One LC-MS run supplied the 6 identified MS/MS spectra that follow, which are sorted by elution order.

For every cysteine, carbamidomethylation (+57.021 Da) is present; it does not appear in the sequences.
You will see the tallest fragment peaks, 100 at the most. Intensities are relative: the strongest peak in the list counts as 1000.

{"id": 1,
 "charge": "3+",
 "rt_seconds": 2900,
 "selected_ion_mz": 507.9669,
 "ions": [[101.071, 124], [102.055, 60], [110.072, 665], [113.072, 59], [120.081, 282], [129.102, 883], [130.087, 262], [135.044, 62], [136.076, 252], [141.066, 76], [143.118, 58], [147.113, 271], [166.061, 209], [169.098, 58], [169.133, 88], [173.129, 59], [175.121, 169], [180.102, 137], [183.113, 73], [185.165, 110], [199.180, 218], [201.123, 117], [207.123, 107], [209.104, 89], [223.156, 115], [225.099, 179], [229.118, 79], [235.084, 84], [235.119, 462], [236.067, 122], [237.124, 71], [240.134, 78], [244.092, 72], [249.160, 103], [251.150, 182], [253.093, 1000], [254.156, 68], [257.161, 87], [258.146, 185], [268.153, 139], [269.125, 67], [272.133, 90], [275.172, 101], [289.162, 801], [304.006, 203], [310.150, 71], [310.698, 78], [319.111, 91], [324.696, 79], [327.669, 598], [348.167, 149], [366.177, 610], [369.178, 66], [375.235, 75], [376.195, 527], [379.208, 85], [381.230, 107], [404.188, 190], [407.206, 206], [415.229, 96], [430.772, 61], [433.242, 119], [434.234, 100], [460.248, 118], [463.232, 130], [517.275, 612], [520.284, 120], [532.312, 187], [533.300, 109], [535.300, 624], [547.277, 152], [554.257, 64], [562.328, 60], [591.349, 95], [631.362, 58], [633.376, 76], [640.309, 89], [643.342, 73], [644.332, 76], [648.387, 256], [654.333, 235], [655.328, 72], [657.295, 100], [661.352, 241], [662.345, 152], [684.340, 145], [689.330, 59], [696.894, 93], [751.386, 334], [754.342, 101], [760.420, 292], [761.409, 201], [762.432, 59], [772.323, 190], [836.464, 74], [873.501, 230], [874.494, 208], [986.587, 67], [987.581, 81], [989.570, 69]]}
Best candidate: KPTAHILVEVGTQK picked at isotope +1 [very strong]
Fragment matches: 101.071 immonium Q, 102.055 immonium E, 110.072 immonium H, 129.102 y1-H2O, 130.087 y1-NH3, 147.113 y1, 180.102 y3-NH3^2, 257.161 y2-H2O, 258.146 y2-NH3, 268.153 b5^2, 275.172 y2, 310.150 internal TAH, 324.696 b6^2, 407.206 internal PTAH, 415.229 y4-H2O, 430.772 b8^2, 433.242 y4, 532.312 y5, 535.300 b5, 562.328 y10^2, 631.362 b6-NH3, 633.376 internal PTAHIL, 643.342 y6-H2O, 644.332 y6-NH3, 648.387 b6, 661.352 y6, 696.894 y13^2, 760.420 y7, 873.501 y8, 986.587 y9, 989.570 b9

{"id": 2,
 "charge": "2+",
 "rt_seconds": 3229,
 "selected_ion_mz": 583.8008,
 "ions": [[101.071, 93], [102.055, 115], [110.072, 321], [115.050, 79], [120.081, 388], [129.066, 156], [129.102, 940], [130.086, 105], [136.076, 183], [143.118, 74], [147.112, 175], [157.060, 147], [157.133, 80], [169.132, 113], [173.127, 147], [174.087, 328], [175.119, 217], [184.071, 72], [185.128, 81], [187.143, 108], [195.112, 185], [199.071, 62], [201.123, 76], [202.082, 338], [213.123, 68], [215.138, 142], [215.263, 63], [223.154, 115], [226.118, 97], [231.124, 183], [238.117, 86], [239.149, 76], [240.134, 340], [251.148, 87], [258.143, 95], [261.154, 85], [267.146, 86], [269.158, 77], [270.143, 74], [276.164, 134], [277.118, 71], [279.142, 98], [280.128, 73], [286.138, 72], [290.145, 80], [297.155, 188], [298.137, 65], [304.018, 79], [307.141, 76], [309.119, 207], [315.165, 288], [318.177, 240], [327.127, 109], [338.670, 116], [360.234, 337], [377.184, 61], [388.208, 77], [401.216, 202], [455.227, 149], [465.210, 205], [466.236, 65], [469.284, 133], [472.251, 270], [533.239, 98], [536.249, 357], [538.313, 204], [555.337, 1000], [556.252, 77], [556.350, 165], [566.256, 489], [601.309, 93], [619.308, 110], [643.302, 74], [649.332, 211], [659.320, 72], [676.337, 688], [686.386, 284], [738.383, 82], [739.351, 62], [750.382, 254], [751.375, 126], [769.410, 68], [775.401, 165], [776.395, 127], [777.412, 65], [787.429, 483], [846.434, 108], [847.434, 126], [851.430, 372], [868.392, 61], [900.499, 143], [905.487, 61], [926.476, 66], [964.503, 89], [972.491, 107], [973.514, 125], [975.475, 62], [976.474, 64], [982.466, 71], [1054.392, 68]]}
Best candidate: NSLTTLAM[Oxidation]GGGK picked at isotope +1 [very strong]
Fragment matches: 129.102 y1-H2O, 130.086 y1-NH3, 147.112 y1, 174.087 a2, 184.071 b2-H2O, 202.082 b2, 261.154 y3, 297.155 b3-H2O, 298.137 b3-NH3, 315.165 b3, 318.177 y4, 401.216 y5-CH4SO, 465.210 y5, 472.251 y6-CH4SO, 536.249 y6, 649.332 y7, 686.386 y8-CH4SO, 750.382 y8, 787.429 y9-CH4SO, 851.430 y9, 964.503 y10

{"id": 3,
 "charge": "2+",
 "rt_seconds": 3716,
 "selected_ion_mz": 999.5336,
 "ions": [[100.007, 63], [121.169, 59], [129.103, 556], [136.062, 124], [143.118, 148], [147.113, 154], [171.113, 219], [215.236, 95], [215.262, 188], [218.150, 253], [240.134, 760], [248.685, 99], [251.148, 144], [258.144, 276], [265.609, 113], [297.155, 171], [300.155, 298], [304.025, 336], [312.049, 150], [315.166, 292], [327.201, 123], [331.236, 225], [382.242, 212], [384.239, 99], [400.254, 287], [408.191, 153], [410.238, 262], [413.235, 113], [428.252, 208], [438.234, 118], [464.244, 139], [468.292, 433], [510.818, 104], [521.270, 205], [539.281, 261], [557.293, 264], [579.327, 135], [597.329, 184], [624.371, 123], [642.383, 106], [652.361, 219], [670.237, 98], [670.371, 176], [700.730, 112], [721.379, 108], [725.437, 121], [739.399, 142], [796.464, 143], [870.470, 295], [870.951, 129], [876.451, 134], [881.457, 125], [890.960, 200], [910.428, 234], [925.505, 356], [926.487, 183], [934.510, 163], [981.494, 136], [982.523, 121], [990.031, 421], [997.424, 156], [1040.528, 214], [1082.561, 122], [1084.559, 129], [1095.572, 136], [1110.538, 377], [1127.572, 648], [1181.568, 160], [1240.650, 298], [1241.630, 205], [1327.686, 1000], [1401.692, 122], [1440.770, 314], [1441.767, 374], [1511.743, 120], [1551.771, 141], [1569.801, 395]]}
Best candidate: EKGIEISLSDEAKEHIAK picked at isotope +1 [very strong]
Fragment matches: 129.103 y1-H2O, 143.118 internal GI-CO, 147.113 y1, 171.113 internal GI, 218.150 y2, 240.134 b2-H2O, 251.148 internal HI, 258.144 b2, 297.155 b3-H2O, 300.155 internal GIE, 315.166 b3, 331.236 y3, 400.254 a4, 410.238 b4-H2O, 428.252 b4, 468.292 y4, 539.281 b5-H2O, 557.293 b5, 579.327 y5-H2O, 597.329 y5, 642.383 a6, 652.361 b6-H2O, 670.371 b6, 725.437 y6, 739.399 b7-H2O, 796.464 y7, 870.470 y16^2, 881.457 b16-H2O^2, 925.505 y8, 934.510 y17^2, 990.031 parent-H2O^2, 1040.528 y9, 1110.538 y10-NH3, 1127.572 y10, 1240.650 y11, 1327.686 y12, 1440.770 y13, 1441.767 y13 13C, 1511.743 b14-H2O, 1551.771 y14-H2O, 1569.801 y14

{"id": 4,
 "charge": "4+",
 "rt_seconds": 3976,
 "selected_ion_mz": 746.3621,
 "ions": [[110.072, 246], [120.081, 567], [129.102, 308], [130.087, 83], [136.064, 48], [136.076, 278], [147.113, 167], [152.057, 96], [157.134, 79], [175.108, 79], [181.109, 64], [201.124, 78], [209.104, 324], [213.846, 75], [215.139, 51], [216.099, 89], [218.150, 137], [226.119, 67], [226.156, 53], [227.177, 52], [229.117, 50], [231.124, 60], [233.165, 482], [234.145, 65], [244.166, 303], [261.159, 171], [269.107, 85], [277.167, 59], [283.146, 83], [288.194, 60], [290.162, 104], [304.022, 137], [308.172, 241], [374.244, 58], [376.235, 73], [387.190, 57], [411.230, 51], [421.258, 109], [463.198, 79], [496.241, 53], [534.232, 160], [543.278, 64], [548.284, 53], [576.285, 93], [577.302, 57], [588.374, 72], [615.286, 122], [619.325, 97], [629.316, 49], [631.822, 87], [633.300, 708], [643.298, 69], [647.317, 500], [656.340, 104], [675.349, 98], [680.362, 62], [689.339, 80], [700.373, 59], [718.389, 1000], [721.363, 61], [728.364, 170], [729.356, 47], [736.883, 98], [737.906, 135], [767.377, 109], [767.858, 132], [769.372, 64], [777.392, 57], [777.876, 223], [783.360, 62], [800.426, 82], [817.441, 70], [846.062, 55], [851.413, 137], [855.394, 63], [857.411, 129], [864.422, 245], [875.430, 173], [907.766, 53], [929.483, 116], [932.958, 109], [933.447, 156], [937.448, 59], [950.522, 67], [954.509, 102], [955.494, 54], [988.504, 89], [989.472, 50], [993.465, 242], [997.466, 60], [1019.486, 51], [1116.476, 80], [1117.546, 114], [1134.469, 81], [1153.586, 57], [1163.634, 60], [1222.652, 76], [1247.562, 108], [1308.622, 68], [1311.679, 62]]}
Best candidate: FIANKDGEIEYFNEGTAQHNDKELAK picked at isotope +1 [very strong]
Fragment matches: 110.072 immonium H, 120.081 immonium F, 129.102 y1-H2O, 130.087 y1-NH3, 136.076 immonium Y, 147.113 y1, 201.124 y2-NH3, 218.150 y2, 233.165 a2, 261.159 b2, 577.302 y10^2, 588.374 y5, 619.325 y11-NH3^2, 656.340 y12^2, 728.364 b7-H2O, 729.356 b7-NH3, 769.372 y14-NH3^2, 777.876 y14^2, 800.426 y7-NH3, 817.441 y7, 846.062 y22^3, 851.413 y15^2, 855.394 b15-H2O^2, 857.411 b8-H2O, 875.430 b8, 907.766 y24^3, 932.958 y16^2, 954.509 y8, 988.504 b9, 997.466 y17^2, 1117.546 b10, 1153.586 y10, 1311.679 y12

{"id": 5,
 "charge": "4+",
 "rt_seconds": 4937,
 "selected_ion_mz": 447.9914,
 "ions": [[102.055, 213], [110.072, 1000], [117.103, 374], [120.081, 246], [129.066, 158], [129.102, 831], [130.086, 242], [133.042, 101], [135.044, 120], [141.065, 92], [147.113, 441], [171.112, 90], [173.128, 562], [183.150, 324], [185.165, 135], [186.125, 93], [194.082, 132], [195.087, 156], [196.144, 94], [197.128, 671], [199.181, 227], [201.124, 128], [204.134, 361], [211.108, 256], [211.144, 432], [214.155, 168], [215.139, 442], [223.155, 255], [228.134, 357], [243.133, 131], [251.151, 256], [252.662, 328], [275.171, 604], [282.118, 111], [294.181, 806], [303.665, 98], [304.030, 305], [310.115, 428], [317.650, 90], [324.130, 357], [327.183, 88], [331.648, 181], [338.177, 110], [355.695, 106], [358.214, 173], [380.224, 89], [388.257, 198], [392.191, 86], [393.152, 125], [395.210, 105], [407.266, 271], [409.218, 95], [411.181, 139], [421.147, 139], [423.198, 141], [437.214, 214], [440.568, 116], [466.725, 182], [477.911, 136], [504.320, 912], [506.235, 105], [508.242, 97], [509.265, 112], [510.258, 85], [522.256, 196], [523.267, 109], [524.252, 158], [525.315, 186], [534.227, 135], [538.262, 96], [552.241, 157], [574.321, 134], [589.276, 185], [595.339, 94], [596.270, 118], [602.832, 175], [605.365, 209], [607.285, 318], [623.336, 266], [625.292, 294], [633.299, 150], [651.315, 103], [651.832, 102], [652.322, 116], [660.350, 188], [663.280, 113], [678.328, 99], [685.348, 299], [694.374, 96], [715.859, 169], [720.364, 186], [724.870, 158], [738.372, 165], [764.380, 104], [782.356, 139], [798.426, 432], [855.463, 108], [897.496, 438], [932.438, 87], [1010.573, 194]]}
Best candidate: VQLEN[Deamidated]GHIVLCHIAGK [strong]
Fragment matches: 102.055 immonium E, 110.072 immonium H, 129.102 y1-H2O, 130.086 y1-NH3, 133.042 immonium C(cam), 147.113 y1, 186.125 y2-H2O, 204.134 y2, 211.108 b2-NH3, 228.134 b2, 275.171 y3, 310.115 internal N[Deamidated]GH, 388.257 y4, 411.181 internal LCH, 423.198 internal N[Deamidated]GHI, 440.568 y12^3, 525.315 y5, 574.321 y10^2, 602.832 y11^2, 651.832 y12-NH3^2, 660.350 y12^2, 685.348 y6, 715.859 y13-H2O^2, 724.870 y13^2, 798.426 y7, 897.496 y8, 1010.573 y9

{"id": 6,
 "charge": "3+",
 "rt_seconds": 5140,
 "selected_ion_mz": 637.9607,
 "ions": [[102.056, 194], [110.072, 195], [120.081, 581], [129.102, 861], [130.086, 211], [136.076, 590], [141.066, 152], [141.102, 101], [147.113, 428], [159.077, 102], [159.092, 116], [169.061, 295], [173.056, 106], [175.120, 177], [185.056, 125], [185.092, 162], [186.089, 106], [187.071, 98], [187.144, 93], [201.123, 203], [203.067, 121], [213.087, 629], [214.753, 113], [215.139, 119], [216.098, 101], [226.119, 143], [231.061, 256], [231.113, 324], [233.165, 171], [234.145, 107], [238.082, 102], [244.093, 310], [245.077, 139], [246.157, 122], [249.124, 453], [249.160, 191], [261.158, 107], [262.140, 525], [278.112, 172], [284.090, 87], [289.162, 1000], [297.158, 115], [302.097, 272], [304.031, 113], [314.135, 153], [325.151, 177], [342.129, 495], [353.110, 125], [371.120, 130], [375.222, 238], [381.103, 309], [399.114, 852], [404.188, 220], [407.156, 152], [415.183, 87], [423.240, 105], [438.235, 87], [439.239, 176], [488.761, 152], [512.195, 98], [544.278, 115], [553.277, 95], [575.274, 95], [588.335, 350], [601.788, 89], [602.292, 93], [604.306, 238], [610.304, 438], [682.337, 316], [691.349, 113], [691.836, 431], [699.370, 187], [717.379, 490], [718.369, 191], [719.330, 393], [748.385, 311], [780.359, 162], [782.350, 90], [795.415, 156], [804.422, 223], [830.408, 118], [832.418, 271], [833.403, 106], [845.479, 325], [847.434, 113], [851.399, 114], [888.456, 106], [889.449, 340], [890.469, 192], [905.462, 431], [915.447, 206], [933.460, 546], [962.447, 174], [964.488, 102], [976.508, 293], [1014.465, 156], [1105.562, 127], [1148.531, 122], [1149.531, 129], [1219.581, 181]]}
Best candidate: EGN[Deamidated]DLYNEMKEGGVLDK [strong]
Fragment matches: 102.056 a1, 129.102 y1-H2O, 130.086 y1-NH3, 136.076 immonium Y, 147.113 y1, 159.077 a2, 169.061 b2-H2O, 187.071 b2, 244.093 internal EGG, 262.140 y2, 284.090 b3-H2O, 302.097 b3, 375.222 y3, 399.114 b4-H2O, 407.156 internal YNE, 423.240 y8^2, 488.761 y9^2, 512.195 b5-H2O, 544.278 y10-H2O^2, 553.277 y10^2, 588.335 y6, 601.788 y11-NH3^2, 602.292 y11-NH3^2 13C, 610.304 y11^2, 691.836 y12^2, 699.370 y7-H2O, 717.379 y7, 748.385 y13^2, 845.479 y8, 976.508 y9, 1105.562 y10, 1219.581 y11

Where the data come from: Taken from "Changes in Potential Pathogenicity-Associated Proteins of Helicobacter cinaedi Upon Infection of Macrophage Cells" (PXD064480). The sample was taken from Helicobacter cinaedi CCUG 18818 = ATCC BAA-847. Sample conditions: strain: ATCC BAA-847. Protease for the digest: trypsin. The peptides were measured on Q Exactive HF.